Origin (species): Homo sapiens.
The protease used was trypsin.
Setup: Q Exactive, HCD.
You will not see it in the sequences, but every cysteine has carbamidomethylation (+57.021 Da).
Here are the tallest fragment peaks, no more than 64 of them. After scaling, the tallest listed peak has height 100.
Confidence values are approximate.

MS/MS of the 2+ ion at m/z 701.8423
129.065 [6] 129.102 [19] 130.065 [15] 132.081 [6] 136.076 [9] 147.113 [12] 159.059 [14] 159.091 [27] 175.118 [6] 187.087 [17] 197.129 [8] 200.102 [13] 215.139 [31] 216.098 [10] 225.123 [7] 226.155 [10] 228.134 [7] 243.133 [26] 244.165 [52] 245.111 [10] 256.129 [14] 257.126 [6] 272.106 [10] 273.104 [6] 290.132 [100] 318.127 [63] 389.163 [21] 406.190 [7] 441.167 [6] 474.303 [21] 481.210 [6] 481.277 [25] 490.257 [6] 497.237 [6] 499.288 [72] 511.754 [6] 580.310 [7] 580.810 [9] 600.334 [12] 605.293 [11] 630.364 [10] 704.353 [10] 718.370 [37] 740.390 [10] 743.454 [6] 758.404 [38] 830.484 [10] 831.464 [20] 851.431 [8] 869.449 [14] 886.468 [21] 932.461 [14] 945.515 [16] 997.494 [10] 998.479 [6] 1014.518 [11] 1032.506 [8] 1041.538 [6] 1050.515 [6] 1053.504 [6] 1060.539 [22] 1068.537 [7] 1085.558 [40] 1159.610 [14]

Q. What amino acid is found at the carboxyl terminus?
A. K = lysine.

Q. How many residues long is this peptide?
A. 13 residues in total.

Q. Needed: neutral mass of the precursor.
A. 1401.670 Da. Working: subtract the proton mass 1.00728 from the m/z, then multiply by 2.

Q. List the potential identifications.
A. MWAQQGTTPGTPK [99%]

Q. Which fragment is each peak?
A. y1+ +K = 147.113, y2+ +P = 244.165, y5+ +PGT = 499.288, y6+ +T = 600.334, y8+ +GT = 758.404, y9+ +Q = 886.468, y10+ +Q = 1014.518, y11+ +A = 1085.558, b2+ +MW = 318.127, b3+ +A = 389.163, y1-H2O+ = 129.102, y2-H2O+ = 226.155, y5-H2O+ = 481.277, y8-H2O+ = 740.390, y10-NH3+ = 997.494, y11-NH3+ = 1068.537, a2+ = 290.132, internal-AQ = 200.102, internal-TPG = 256.129, internal-QQ = 257.126, immonium W = 159.091

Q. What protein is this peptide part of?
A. Mannosyl-oligosaccharide glucosidase (MOGS, Q13724), residues 120 to 132.

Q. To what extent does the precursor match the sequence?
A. Theory gives m/z 701.8428; the error is then -0.7 ppm.

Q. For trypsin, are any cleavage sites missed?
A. The peptide contains none.